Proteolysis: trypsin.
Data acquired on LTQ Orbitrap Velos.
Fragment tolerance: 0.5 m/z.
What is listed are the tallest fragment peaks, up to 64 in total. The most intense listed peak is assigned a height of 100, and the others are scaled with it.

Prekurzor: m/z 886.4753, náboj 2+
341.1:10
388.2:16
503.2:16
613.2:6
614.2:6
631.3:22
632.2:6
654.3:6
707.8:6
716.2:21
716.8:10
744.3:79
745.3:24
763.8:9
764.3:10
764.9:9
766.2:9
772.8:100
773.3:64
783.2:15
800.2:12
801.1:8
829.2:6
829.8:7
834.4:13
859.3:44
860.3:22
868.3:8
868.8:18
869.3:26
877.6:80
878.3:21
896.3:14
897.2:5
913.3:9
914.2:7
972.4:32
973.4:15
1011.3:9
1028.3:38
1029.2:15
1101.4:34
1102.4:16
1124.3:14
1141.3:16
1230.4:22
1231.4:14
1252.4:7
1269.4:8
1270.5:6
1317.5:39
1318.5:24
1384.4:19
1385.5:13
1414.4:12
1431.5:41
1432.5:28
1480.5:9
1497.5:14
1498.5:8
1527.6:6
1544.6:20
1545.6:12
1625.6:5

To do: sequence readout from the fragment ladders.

With a charge of 2+, the precursor at m/z 886.4753 amounts to 1770.936 Da as a neutral molecule.

y ladder, starting at 19.018 for water plus a proton, read from the C-terminus:
y 388.2: +369.2 = a gap that this step does not resolve
y 503.2: +115.0 = D
y 631.3: +128.1 = K/Q
y 744.3: +113.0 = L/I
y 859.3: +115.0 = D
y 972.4: +113.1 = L/I
y 1101.4: +129.0 = E
y 1230.4: +129.0 = E
y 1317.5: +87.1 = S
y 1431.5: +114.0 = N
y 1544.6: +113.1 = L/I
The whole peptide (MH+) lies 227.3 above the last y ion, matching a gap that fits A + R, or K/Q + V, or L/I + N (order open)

b ions in order from the N-terminus, measured from a proton (1.007):
b 341.1: +340.1 = a gap that this step does not resolve
b 800.2: +459.1 = a gap that this step does not resolve
b 913.3: +113.1 = L/I
b 1028.3: +115.0 = D
b 1141.3: +113.0 = L/I
b 1269.4: +128.1 = K/Q
b 1384.4: +115.0 = D
b 1497.5: +113.1 = L/I
b 1625.6: +128.1 = K/Q
From the last b ion to the whole peptide (MH+, less water): 128.3 = K/Q

Combined: (227.3 Da)LNSEELDL(K/Q)DL(K/Q)(K/Q). These steps give only the mass of each gap. Each L may be isoleucine.

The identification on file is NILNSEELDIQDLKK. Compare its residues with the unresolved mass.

NI accounts for the 227.3 gap (calc. 227.127).
The peptide's calculated mass is 1770.936 Da.

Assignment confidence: 99%
Labelled peaks: 341.1 is b3, 388.2 is y3, 503.2 is y4, 613.2 is y5-H2O, 614.2 is y5-NH3, 631.3 is y5, 632.2 is y5 M+1, 654.3 is b6-NH3, 716.2 is y12++, 744.3 is y6, 745.3 is y6 M+1, 763.8 is y13-H2O++, 772.8 is y13++, 783.2 is b7-NH3, 800.2 is b7, 801.1 is b7 M+1, 829.8 is y14++, 859.3 is y7, 860.3 is y7 M+1, 877.6 is p-H2O++, 878.3 is p-NH3++, 896.3 is b8-NH3, 897.2 is b8-NH3 M+1, 913.3 is b8, 914.2 is b8 M+1, 972.4 is y8, 973.4 is y8 M+1, 1011.3 is b9-NH3, 1028.3 is b9, 1029.2 is b9 M+1, 1101.4 is y9, 1102.4 is y9 M+1, 1124.3 is b10-NH3, 1141.3 is b10, 1230.4 is y10, 1231.4 is y10 M+1, 1252.4 is b11-NH3, 1269.4 is b11, 1270.5 is b11 M+1, 1317.5 is y11, 1318.5 is y11 M+1, 1384.4 is b12, 1385.5 is b12 M+1, 1414.4 is y12-NH3, 1431.5 is y12, 1432.5 is y12 M+1, 1480.5 is b13-NH3, 1497.5 is b13, 1498.5 is b13 M+1, 1527.6 is y13-NH3, 1544.6 is y13, 1545.6 is y13 M+1, 1625.6 is b14